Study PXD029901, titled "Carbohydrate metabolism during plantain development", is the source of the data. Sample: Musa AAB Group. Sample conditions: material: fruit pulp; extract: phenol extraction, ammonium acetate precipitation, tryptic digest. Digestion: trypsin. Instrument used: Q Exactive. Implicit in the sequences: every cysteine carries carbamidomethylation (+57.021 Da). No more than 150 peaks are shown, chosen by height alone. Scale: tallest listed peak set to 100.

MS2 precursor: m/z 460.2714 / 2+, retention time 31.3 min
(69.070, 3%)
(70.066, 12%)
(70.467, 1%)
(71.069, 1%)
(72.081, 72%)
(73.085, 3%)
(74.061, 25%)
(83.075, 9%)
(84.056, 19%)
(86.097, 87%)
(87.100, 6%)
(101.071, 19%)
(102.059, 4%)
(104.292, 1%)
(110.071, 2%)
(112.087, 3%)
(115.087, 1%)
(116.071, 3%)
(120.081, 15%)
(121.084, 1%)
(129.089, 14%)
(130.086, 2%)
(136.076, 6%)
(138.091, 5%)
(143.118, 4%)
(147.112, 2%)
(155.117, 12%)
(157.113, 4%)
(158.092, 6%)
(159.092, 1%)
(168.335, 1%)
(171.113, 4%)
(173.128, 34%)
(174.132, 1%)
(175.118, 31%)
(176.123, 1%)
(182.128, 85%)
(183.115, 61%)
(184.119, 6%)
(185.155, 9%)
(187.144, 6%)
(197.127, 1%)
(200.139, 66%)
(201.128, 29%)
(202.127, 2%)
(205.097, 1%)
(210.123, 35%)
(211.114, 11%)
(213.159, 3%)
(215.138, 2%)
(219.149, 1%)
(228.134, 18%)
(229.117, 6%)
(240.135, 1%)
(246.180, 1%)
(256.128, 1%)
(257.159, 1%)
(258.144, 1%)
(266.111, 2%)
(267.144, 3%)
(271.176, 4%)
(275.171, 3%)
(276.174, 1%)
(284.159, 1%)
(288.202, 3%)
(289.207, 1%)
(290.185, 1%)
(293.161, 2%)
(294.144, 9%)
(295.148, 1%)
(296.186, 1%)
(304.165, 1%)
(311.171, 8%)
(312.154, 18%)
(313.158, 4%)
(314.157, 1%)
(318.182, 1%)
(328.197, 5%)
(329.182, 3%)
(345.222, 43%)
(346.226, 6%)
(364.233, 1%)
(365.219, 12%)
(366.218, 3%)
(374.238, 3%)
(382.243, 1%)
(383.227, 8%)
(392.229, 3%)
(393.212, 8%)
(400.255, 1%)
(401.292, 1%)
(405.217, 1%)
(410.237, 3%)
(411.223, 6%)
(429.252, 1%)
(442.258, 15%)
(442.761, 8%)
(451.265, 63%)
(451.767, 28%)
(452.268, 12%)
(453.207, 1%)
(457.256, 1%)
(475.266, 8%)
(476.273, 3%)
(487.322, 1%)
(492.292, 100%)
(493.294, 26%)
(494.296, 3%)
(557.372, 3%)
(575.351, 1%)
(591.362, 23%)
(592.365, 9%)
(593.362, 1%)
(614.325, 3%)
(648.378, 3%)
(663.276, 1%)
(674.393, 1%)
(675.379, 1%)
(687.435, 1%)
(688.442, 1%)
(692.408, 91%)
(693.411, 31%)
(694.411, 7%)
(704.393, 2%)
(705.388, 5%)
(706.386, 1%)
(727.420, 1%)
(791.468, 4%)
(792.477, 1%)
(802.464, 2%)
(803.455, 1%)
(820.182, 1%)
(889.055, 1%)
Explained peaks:
| m/z | ion |
|---|---|
| 175.118 | y1 |
| 288.202 | y2 |
| 345.222 | y3 |
| 492.292 | y4 |
| 591.362 | y5 |
| 296.186 | y5²⁺ |
| 692.408 | y6 |
| 791.468 | y7 |
| 228.134 | b2 |
| 329.182 | b3 |
| 158.092 | y1-NH3 |
| 271.176 | y2-NH3 |
| 328.197 | y3-NH3 |
| 475.266 | y4-NH3 |
| 674.393 | y6-H2O |
| 675.379 | y6-NH3 |
| 210.123 | b2-H2O |
| 311.171 | b3-H2O |
| 312.154 | b3-NH3 |
| 410.237 | b4-H2O |
| 411.223 | b4-NH3 |
| 614.325 | b6-H2O |
| 101.071 | a1 |
| 200.139 | a2 |
| 451.265 | p-H2O²⁺ |
| 143.118 | internal-GI-CO |
| 171.113 | internal-GI |
| 205.097 | internal-FG |
| 304.165 | internal-VFG |
| 318.182 | internal-FGI |
| 72.081 | immonium V |
| 74.061 | immonium T |
| 86.097 | immonium L/I |
| 112.087 | immonium R-NH3 |
| 120.081 | immonium F |
| 73.085 | immonium V M+1 |
| 87.100 | immonium L/I M+1 |
| 121.084 | immonium F M+1 |
| 176.123 | y1 M+1 |
| 289.207 | y2 M+1 |
| 313.158 | b3-NH3 M+1 |
| 346.226 | y3 M+1 |
| 451.767 | p-H2O²⁺ M+1 |
| 452.268 | p-H2O²⁺ M+2 |
| 476.273 | y4-NH3 M+1 |
| 493.294 | y4 M+1 |
| 494.296 | y4 M+2 |
| 592.365 | y5 M+1 |
| 693.411 | y6 M+1 |
| 694.411 | y6 M+2 |
| 792.477 | y7 M+1 |
Top hit: QVTVFGIR (0.99)
PTMs: none
Chemical formula: C42H70N12O11
Theoretical neutral mass: 918.5287 Da
Backbone bonds with an ion: 7 of 7
Precursor neutral mass: 918.528 Da
Residues whose order the peaks leave open: none